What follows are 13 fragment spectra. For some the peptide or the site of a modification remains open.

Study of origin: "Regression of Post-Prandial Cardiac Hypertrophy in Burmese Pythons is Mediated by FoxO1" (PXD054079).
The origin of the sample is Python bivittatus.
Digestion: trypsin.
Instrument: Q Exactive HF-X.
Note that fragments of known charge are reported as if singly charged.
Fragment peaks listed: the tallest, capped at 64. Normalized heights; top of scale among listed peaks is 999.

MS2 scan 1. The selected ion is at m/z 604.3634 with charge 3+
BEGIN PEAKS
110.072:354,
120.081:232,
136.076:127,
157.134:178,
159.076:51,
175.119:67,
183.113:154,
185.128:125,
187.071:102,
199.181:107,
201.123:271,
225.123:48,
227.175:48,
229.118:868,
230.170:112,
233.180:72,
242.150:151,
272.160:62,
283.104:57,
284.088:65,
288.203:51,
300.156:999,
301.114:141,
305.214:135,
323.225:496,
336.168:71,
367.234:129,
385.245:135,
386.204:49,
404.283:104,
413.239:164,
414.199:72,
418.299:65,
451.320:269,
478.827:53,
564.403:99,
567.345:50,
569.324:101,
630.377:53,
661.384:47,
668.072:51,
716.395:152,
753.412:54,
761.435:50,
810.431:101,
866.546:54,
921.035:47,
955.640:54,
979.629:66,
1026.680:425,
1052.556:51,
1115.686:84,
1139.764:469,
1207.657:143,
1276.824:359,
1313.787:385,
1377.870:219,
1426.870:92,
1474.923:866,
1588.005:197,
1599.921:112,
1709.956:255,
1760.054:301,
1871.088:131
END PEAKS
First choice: no confident match

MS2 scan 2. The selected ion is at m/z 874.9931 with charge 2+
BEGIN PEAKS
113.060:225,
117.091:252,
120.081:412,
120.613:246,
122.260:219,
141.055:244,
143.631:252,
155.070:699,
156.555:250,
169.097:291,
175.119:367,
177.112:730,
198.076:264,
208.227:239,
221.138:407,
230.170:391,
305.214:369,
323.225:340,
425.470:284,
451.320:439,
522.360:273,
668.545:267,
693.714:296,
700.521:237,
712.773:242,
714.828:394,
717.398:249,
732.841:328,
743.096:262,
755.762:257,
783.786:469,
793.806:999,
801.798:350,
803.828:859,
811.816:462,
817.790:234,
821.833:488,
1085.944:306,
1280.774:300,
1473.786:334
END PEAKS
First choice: unidentified

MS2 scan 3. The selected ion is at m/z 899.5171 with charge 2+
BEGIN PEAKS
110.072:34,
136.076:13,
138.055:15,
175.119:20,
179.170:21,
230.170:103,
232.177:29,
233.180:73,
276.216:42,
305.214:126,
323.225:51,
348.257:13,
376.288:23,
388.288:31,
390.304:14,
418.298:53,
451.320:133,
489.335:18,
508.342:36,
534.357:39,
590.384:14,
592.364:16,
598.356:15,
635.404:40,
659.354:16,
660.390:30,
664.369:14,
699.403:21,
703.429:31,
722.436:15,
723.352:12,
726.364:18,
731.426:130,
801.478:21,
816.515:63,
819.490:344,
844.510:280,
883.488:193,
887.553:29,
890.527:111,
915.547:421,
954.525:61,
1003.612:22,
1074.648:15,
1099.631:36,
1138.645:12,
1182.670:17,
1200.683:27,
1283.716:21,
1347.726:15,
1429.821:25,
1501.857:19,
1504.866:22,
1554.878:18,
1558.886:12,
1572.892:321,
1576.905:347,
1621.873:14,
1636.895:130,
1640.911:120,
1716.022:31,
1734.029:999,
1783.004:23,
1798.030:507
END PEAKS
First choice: no confident match

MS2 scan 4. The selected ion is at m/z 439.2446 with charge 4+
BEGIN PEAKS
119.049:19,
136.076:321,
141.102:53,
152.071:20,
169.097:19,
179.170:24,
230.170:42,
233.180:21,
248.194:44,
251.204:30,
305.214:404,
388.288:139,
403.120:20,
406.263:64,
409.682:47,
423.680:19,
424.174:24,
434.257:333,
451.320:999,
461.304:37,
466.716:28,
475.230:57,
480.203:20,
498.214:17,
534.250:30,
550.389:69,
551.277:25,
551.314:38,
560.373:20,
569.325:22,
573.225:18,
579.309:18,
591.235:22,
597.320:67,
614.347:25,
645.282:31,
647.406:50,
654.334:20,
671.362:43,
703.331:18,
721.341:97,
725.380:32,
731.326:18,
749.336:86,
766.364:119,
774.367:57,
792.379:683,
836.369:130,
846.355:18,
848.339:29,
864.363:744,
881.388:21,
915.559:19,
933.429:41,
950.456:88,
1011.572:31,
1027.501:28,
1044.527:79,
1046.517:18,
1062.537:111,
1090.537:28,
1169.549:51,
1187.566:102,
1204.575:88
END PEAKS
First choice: no peptide assigned

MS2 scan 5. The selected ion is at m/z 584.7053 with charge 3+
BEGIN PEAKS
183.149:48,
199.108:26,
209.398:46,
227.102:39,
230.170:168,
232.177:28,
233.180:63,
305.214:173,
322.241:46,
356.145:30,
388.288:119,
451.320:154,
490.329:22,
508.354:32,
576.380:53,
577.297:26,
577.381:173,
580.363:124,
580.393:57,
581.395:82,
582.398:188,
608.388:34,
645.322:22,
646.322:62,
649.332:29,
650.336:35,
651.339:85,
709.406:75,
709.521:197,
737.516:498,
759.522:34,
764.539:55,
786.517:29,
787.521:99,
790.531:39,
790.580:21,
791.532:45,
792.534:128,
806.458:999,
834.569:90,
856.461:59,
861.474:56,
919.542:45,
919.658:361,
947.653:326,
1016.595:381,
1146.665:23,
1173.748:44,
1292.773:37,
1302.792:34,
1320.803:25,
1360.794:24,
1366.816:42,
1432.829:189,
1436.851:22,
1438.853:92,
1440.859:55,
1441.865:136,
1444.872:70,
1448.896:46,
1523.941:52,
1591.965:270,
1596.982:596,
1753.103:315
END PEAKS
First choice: unassigned

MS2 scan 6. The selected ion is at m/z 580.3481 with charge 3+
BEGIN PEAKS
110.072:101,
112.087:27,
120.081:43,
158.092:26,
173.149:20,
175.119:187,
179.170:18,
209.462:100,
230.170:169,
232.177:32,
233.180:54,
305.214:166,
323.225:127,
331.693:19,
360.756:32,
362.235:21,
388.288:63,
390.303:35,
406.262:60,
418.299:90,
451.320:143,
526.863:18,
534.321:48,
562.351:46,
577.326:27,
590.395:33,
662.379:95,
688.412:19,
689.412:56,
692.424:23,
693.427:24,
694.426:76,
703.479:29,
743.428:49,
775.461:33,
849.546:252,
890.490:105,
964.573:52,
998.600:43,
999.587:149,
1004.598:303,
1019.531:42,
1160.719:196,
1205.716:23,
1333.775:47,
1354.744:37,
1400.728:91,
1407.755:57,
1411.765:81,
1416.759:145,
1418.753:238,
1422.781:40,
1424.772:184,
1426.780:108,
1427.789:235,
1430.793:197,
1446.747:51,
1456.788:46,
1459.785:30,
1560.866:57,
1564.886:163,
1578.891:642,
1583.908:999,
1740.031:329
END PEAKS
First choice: no peptide assigned

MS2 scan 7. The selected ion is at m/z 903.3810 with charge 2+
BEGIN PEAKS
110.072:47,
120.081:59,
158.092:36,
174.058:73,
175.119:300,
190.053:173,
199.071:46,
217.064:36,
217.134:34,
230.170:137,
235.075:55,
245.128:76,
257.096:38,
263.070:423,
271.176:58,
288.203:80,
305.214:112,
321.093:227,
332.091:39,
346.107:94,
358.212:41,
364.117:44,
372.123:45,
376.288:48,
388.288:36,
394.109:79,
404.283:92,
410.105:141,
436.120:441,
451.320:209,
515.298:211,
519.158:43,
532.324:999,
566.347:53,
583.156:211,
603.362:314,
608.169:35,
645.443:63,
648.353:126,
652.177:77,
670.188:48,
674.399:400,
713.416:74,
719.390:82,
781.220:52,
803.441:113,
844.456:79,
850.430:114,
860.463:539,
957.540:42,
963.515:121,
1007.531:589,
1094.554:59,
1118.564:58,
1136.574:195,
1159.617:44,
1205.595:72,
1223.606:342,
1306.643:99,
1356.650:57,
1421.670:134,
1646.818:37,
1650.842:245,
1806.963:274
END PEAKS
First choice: unknown

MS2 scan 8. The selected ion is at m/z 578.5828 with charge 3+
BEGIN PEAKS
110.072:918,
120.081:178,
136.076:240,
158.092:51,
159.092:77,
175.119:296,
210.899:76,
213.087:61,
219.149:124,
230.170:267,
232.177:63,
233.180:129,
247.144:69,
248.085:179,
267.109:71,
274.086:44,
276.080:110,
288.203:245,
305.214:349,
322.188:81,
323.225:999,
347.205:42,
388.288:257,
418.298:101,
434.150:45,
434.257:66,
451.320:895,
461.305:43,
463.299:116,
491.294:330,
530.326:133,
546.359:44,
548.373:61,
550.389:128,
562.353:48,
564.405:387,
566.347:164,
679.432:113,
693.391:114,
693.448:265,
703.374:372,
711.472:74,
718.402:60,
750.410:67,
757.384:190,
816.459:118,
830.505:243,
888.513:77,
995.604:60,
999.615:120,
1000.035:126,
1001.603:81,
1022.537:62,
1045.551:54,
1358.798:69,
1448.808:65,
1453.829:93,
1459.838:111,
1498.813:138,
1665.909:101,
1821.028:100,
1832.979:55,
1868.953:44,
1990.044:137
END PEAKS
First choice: unknown

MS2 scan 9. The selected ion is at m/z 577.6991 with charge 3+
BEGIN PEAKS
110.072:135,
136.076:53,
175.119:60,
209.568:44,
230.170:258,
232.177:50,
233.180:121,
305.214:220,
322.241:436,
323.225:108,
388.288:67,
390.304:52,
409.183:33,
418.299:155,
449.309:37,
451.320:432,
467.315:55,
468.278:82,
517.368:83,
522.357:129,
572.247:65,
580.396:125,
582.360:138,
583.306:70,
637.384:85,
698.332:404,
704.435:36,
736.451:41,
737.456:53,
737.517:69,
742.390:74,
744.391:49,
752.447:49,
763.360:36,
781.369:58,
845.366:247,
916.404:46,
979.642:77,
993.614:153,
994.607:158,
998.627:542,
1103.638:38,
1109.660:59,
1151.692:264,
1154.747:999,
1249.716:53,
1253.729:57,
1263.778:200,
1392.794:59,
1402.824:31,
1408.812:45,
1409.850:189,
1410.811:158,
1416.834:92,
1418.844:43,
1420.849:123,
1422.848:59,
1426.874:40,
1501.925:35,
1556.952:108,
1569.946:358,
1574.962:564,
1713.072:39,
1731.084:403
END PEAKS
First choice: unassigned

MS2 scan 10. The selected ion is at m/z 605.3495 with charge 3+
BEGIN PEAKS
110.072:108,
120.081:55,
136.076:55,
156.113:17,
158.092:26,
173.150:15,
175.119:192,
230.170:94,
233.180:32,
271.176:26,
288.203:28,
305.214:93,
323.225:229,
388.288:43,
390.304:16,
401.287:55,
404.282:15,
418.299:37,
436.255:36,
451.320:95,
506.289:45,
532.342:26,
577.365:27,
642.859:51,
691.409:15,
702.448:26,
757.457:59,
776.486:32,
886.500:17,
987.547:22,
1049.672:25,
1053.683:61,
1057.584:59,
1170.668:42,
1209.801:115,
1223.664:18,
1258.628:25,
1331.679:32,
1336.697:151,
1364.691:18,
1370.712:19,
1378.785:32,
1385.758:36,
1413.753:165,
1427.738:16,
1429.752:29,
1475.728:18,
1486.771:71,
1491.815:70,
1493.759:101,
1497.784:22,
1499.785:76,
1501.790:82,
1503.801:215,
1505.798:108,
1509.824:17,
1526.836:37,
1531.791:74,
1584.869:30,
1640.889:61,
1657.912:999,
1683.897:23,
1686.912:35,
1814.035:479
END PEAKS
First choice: (+304.21)-MDLSDK(+304.21)DLLR
Match probability: 55%
Fragment ions: 158.092 -> y1-NH3, 175.119 -> y1, 271.176 -> y2-NH3, 288.203 -> y2, 305.214 -> intact tag, 401.287 -> y3, 436.255 -> b1, 1378.785 -> y9, 1385.758 -> a7, 1413.753 -> b7, 1509.824 -> b8-NH3, 1526.836 -> b8, 1814.035 -> precursor

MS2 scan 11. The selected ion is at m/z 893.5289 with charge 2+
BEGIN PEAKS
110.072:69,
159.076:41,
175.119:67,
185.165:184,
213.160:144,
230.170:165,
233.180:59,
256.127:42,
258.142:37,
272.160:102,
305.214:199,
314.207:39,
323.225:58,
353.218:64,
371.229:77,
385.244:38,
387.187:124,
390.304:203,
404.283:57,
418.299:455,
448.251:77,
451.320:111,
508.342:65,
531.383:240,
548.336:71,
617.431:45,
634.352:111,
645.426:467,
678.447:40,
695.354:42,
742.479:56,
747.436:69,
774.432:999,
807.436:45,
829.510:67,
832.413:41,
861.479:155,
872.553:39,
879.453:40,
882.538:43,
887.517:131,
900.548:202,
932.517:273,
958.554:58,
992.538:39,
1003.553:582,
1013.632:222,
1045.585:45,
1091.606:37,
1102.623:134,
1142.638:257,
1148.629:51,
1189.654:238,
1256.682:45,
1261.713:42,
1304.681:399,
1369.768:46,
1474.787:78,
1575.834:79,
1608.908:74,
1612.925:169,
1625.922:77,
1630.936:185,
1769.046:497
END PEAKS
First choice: unidentified

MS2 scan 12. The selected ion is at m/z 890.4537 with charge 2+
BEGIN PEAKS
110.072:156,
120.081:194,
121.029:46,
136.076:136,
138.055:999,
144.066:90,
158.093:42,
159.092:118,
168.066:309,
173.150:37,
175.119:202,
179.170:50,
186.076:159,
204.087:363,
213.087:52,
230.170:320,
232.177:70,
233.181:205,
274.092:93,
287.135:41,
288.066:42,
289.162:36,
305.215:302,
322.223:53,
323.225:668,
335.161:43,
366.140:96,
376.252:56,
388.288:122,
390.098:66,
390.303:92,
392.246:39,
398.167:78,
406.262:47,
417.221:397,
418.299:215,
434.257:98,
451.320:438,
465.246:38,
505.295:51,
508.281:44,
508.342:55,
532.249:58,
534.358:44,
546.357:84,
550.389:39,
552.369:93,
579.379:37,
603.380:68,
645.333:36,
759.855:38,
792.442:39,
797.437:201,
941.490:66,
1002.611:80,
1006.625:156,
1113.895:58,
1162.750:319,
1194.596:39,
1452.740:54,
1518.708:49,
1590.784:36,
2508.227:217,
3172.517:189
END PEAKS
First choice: unknown

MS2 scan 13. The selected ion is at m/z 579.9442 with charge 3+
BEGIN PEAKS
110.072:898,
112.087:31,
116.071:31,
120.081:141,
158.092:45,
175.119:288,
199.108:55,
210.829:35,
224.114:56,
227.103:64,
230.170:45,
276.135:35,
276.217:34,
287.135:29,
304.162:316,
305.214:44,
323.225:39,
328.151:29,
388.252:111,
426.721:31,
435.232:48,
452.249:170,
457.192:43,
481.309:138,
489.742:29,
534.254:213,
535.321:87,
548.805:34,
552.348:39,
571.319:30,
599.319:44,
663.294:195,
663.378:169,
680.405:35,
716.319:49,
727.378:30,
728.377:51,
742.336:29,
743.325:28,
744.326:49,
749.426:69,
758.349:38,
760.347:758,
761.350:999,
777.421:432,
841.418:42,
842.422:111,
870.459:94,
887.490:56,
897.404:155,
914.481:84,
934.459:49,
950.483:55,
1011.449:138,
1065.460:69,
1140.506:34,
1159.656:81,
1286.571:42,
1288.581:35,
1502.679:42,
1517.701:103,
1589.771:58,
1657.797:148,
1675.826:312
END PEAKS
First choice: unassigned